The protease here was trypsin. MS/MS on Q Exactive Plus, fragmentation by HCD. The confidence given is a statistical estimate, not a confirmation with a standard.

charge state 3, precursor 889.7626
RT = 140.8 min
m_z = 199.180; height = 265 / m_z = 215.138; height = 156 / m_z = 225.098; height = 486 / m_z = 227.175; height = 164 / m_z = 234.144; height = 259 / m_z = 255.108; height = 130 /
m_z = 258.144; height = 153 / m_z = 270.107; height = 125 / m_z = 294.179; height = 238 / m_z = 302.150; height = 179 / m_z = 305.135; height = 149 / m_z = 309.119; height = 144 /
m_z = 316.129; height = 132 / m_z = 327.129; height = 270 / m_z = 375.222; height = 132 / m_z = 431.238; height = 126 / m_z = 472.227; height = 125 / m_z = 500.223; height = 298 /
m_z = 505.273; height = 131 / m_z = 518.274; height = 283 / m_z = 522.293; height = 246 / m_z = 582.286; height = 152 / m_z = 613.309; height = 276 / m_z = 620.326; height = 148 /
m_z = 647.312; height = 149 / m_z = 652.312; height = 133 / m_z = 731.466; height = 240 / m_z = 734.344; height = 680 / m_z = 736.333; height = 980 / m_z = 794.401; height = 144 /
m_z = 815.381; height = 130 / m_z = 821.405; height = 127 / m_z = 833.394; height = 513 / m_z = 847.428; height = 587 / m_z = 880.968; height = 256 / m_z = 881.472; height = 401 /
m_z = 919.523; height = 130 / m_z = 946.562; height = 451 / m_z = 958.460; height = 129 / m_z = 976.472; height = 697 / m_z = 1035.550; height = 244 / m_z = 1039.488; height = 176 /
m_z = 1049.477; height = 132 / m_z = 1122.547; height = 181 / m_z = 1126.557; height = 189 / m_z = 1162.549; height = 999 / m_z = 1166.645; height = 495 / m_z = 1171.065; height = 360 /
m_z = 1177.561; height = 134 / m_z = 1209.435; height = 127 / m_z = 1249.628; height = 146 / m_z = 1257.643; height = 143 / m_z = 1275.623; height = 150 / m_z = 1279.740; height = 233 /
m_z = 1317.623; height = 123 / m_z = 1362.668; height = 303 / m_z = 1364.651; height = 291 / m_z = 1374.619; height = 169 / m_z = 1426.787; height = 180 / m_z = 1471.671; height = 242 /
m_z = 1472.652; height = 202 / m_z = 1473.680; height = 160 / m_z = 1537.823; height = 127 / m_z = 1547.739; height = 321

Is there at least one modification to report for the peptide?
None.

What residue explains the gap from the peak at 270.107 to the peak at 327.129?
Spacing 57.022 -> glycine (G), residue mass 57.021.

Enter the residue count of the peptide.
Residues: 25.

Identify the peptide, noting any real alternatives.
#1 DGPGPPGVTENVGQSLWEISESHFK 0.99

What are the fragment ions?
y2 (294.179); y3 (431.238); y4 (518.274); y5 (647.312); y6 (734.344); y7 (847.428); y8 (976.472); y9 (1162.549); y10 (1275.623); y11 (1362.668); y13 (1547.739); y20^2 (1122.547); y21^2 (1171.065); b3 (270.107); b4 (327.129); y8-H2O (958.460); b4-H2O (309.119); b15-H2O (1374.619); internal GVT (258.144); internal PGPPGV (505.273)

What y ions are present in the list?
y2, y3, y4, y5, y6, y7, y8, y9, y10, y11, y13, y20 and y21.

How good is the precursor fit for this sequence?
From the calculated m/z, 889.7610, an error of +1.8 ppm follows.

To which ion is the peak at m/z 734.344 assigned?
The signal at m/z 734.344 corresponds to y6, namely the last 6 residues (SESHFK), charge 1+.

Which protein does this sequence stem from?
Pannexin-1 (Panx1, Q9JIP4), residues 167 to 191.